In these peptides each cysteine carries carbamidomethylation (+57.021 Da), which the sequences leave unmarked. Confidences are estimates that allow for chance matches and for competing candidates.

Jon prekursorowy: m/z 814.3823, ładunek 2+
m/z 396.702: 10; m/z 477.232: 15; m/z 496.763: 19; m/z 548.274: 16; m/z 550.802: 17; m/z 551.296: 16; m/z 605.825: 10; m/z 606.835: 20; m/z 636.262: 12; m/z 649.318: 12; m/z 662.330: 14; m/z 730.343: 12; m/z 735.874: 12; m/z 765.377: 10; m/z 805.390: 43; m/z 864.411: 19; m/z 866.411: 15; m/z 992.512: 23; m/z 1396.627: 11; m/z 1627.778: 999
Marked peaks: none
ID: no reliable match

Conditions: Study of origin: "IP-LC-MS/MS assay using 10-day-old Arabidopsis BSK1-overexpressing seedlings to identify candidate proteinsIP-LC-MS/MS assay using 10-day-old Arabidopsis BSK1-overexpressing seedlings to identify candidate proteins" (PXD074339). The sample comes from Arabidopsis thaliana. Sample conditions: material: seedlings; time: 10 days; extract: anti-GFP immunoprecipitation. The enzyme used for digestion was trypsin. Note that the data were acquired on timsTOF Pro with CID fragmentation.